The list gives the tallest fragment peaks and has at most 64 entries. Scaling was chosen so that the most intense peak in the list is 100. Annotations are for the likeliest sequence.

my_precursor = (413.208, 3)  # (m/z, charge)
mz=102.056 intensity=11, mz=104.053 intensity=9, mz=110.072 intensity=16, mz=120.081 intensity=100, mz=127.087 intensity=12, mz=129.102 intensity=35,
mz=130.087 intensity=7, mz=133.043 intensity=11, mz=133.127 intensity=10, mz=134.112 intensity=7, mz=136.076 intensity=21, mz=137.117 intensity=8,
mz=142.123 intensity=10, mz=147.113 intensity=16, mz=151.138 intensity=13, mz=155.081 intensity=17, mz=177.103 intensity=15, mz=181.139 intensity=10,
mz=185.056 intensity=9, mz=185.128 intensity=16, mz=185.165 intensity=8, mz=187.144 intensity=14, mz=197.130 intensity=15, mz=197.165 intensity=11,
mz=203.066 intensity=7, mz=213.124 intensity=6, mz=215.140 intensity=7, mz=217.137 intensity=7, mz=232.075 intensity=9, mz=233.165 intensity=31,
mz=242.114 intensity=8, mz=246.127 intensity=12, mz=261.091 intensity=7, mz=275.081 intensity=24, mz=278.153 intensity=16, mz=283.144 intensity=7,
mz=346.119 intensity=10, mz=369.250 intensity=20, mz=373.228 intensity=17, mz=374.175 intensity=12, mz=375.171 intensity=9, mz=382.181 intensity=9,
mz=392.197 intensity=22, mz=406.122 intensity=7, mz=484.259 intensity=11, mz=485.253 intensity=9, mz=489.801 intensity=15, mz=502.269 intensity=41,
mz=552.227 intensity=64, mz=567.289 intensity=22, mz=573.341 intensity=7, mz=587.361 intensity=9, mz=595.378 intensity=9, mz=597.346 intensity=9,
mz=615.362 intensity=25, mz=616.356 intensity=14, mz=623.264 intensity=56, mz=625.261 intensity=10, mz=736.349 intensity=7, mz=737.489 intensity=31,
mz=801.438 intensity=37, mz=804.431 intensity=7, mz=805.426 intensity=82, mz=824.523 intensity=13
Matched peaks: y1 = 147.113, y2 = 278.153, y3 = 392.197, y4 = 552.227, y5 = 623.264, y6 = 736.349, b3 = 373.228, b4 = 502.269, y1-H2O = 129.102, y1-NH3 = 130.087, y3-NH3 = 375.171, b4-H2O = 484.259, b5-H2O = 597.346, int AC[Carbamidomethyl]N = 346.119, int LME = 374.175, int C[Carbamidomethyl]NM = 406.122, imm(E) = 102.056, imm(M) = 104.053, imm(C(cam)) = 133.043
Match: KLMELAC[Carbamidomethyl]NMK [0.99]
Mods: carbamidomethylation on C7
Formula: C51H92N14O15S3
Monoisotopic mass: 1236.6029 Da
Explained intensity: 33%
Cleavages seen: 7 of 9
Source protein: Rab GTPase-activating protein 1 (RABGAP1, Q9Y3P9)
Protein positions: 799-808
Taxon: Homo sapiens
Neutral mass: 1236.602 Da

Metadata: The sample was obtained from Homo sapiens. Sample details: extract: whole proteome; method: triplex SILAC (light/medium/heavy), basic reversed-phase fractionation, Q Exactive; silac mix: light DMSO, medium lenalidomide 1 uM, heavy lenalidomide 10 uM; fraction: 10. For digestion, trypsin was used. Ion dissociation was performed by HCD.